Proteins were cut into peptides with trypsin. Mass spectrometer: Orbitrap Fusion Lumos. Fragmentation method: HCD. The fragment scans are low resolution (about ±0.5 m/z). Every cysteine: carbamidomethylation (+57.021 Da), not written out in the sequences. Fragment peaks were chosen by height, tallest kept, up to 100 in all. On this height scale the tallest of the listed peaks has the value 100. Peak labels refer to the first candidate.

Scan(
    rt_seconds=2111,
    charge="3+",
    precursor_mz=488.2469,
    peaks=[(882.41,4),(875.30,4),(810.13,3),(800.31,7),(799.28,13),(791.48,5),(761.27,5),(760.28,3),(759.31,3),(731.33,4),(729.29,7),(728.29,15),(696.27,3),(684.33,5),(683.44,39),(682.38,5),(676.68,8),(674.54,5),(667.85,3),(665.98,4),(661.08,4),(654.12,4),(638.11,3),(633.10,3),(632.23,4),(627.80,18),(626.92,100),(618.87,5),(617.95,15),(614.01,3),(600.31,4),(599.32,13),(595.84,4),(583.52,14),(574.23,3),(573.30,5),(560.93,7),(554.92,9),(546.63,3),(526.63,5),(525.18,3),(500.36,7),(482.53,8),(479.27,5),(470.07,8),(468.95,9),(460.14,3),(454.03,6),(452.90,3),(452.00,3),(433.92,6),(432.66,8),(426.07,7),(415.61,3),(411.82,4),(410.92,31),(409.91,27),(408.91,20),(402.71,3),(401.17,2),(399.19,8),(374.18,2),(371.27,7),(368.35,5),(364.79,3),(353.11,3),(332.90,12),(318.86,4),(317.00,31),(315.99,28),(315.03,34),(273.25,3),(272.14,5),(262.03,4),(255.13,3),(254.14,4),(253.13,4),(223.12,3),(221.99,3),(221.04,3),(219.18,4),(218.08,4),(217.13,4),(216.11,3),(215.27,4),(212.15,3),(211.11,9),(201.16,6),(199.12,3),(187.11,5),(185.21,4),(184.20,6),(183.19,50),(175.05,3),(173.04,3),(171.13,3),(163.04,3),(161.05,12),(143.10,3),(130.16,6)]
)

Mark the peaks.
175.05 -> y_1 | 272.14 -> y_2 | 371.27 -> y_3 | 599.32 -> y_5 | 728.29 -> y_6 | 799.28 -> y_7 | 468.95 -> y_8²⁺ | 554.92 -> y_10²⁺ | 583.52 -> y_11²⁺ | 626.92 -> y_12²⁺ | 683.44 -> y_13²⁺ | 211.11 -> b_2 | 332.90 -> b_7²⁺ | 432.66 -> b_9²⁺ | 617.95 -> y_12-H2O²⁺ | 183.19 -> a_2 | 600.31 -> y_5 iso1 | 729.29 -> y_6 iso1 | 800.31 -> y_7 iso1

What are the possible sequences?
{"PISGGDHAEVEVPR": "99%"}

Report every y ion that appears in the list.
y1, y2, y3, y5, y6, y7, y8, y10, y11, y12 and y13.

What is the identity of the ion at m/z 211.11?
m/z 211.11 is labelled b_2, which refers to the first 2 residues (PI), charge 1+.